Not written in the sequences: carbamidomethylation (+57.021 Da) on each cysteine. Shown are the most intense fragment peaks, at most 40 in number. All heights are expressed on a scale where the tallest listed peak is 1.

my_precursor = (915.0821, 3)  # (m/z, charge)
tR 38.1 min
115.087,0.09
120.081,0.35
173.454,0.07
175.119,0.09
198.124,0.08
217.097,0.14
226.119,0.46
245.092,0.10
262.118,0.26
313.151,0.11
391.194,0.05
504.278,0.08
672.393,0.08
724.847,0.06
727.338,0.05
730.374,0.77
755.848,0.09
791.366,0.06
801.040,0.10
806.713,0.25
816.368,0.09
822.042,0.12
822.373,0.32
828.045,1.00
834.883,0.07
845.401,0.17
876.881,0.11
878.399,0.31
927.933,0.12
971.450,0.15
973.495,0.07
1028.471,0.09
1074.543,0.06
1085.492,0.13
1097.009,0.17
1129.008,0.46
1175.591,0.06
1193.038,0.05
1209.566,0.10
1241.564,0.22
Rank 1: FNPQSNNSVSSAGM(+15.99)MTTKDPELSER - tentative; or FNPQSNNSVSSAGMM(+15.99)TTKDPELSER - tentative
Protein match: 3-amino-5-hydroxybenzoic acid synthase family protein (SMUL_1930, A0AA86E021) | Residues: 180-204 | Neutral mass: 2742.224 Da
Assignments for the first candidate:
  175.119 y1
  391.194 y3
  504.278 y4
  730.374 y6
  845.401 y7
  973.495 y8
  1074.543 y9
  1175.591 y10
  727.338 y12^2
  755.848 y13^2
  791.366 y14^2
  834.883 y15^2
  878.399 y16^2
  927.933 y17^2
  971.450 y18^2
  1028.471 y19^2
  1085.492 y20^2
  1129.008 y21^2
  1193.038 y22^2
  1241.564 y23^2
  828.045 y23^3
  262.118 b2
  1097.009 y21-64^2
  1209.566 y23-64^2
  245.092 b2-17
  198.124 int(PQ-28)
  226.119 int(PQ)
  313.151 int(PQS)
  120.081 imm. F

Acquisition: Organisms in this study: Sulfurospirillum multivorans and Sulfurospirillum cavolei NBRC 109482. Protein cleavage by trypsin. Instrument: Orbitrap Fusion, HCD.